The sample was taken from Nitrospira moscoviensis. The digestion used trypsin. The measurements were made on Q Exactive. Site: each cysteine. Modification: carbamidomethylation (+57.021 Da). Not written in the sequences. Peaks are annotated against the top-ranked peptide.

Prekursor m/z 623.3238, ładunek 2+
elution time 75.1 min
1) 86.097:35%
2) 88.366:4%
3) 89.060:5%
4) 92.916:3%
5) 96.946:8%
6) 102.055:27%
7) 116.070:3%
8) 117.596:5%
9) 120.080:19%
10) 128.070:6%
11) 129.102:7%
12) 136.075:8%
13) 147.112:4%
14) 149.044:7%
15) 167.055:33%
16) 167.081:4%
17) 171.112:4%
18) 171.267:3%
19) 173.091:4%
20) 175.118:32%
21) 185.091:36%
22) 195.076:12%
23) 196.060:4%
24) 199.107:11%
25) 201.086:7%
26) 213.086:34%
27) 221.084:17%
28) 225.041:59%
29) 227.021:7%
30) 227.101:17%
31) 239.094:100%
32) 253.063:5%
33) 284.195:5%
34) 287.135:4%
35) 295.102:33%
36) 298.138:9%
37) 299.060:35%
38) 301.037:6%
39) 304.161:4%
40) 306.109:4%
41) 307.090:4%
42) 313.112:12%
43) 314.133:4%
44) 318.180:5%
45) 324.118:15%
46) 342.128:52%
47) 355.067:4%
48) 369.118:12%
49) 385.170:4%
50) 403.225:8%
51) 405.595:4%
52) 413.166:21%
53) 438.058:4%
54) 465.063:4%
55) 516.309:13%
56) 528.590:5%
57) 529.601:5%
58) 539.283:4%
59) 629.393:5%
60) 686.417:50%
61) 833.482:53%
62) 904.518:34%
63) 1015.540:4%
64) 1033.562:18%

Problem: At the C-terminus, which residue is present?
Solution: R, that is, arginine.

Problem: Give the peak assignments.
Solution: immonium L/I at 86.10; immonium E at 102.06; immonium F at 120.08; int. GL at 171.11; int. EA-CO at 173.09; y1 at 175.12; a2 at 185.09; b2-H2O at 195.08; int. PE-CO at 199.11; int. EA at 201.09; b2 at 213.09; int. PE at 227.10; int. GLL at 284.20; y2-NH3 at 287.14; int. PEA at 298.14; y2 at 304.16; a3 at 314.13; int. FGL at 318.18; b3-H2O at 324.12; b3 at 342.13; a4 at 385.17; y3 at 403.23; b4 at 413.17; y4 at 516.31; y5 at 629.39; y6 at 686.42; y7 at 833.48; y8 at 904.52; y9-H2O at 1015.54; y9 at 1033.56

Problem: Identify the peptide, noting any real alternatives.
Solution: DPEAFGLLVER
Reliability: almost certain
Not ruled out: none

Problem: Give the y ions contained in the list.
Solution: y1, y2, y3, y4, y5, y6, y7, y8 and y9.

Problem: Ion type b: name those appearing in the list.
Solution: b2, b3 and b4.